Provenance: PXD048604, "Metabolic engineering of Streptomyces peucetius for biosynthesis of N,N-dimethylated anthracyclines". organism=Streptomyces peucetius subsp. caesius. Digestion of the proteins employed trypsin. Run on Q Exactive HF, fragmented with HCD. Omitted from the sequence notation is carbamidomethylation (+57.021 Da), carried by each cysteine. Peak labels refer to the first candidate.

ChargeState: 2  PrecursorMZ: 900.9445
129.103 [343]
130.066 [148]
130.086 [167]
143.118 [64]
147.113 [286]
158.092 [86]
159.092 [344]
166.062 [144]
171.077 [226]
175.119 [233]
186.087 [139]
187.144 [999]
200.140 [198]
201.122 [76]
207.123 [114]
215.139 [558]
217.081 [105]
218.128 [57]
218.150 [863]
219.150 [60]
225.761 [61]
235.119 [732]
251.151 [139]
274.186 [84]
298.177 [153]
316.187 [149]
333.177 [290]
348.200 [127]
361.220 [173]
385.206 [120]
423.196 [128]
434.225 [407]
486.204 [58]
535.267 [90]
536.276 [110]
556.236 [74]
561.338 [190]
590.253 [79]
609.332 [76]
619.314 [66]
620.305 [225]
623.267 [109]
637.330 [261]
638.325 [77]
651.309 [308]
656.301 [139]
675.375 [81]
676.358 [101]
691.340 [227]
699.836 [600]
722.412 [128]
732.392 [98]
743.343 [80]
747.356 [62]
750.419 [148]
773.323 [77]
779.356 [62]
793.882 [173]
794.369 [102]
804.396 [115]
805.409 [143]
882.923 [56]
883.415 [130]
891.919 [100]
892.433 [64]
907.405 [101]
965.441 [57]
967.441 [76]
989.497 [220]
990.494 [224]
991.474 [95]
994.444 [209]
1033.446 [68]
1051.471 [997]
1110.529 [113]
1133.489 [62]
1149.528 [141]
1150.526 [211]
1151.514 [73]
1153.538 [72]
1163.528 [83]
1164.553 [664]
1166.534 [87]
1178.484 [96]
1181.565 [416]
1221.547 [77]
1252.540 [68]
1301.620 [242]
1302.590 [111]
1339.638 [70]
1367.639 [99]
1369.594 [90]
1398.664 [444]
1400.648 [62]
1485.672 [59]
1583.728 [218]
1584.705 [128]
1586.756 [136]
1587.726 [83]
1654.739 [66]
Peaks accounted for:
147.113,y1 +K
218.150,y2 +A
333.177,y3 +D
434.225,y4 +T
620.305,y5 +W
691.340,y6 +A
907.405,y8 +SE
994.444,y9 +S
1051.471,y10 +G
1164.553,y11 +L
1301.620,y12 +H
651.309,y12++
1398.664,y13 +P
699.836,y13++
743.343,y14++ +S
1586.756,y15 +T
793.882,y15++
215.139,b2 +TI
316.187,b3 +T
637.330,b6 +SPH
750.419,b7 +L
1110.529,b11
1181.565,b12 +A
1367.639,b13 +W
1583.728,b15 +TD
129.103,y1-H2O
130.086,y1-NH3
200.140,y2-H2O
201.122,y2-NH3
1033.446,y10-H2O
298.177,b3-H2O
385.206,b4-H2O
619.314,b6-H2O
732.392,b7-H2O
187.144,a2
609.332,a6
892.433,p-NH3++
207.123,internal PH-CO
217.081,internal SE
235.119,internal PH
251.151,internal HL
348.200,internal PHL
423.196,internal TSPH
159.092,imm W
Best hit: TITSPHLGSSEAWTDAK
Conf.: secure
Modifications: none
Monoisotopic mass: 1799.8690 Da
Error: +3.0 ppm
Matched intensity: 68%
Cleavages seen: 14 of 16
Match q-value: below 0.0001
Measured neutral mass: 1799.874 Da
Residues whose order the peaks leave open: T1-I2, S10-E11